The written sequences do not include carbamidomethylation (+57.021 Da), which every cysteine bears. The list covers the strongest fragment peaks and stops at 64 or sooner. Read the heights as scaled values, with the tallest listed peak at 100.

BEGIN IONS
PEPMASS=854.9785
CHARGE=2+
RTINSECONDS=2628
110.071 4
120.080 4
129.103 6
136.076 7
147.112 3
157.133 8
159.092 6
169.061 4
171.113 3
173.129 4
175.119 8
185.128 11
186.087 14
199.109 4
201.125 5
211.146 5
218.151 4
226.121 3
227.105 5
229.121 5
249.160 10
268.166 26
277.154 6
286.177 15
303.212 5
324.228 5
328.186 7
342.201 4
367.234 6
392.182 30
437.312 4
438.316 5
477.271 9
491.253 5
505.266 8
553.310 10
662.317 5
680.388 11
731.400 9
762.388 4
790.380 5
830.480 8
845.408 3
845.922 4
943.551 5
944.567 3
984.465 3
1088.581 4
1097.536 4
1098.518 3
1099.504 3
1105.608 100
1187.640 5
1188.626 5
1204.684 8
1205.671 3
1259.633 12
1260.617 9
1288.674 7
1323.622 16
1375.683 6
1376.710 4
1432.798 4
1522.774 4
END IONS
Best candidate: YIDLVPTNLPHAVTR
Confidence in the match: high
Formula: C78H125N21O22
Monoisotopic mass: 1707.9308 Da
Error: +6.8 ppm
Bonds covered: 6 of 14
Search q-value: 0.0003
Neutral mass: 1707.942 Da
Residues whose order the peaks leave open: Y1-I2, P6-L9, P10-T14
Assignments: y10 1105.608; b3 392.182; y6 680.388; y10++ 553.310; a2 249.160; a4 477.271; y11 1204.684; b4 505.266; y1 175.119; imm(Y) 136.076; internal DLV 328.186; b2 277.154; y11-NH3 1187.640; internal LP 211.146; internal VT 201.125; y13 1432.798; internal IDL 342.201; imm(H) 110.071; internal VT-CO 173.129; internal PT 199.109; y10-NH3 1088.581; internal AV 171.113

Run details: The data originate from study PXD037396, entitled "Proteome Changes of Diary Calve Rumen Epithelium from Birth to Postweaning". The material is from Bos taurus. Conditions of this sample: strain: Holstein; material: rumen epithelium. Protease: trypsin. Peptides were fragmented with HCD and the spectra were recorded on Q Exactive HF.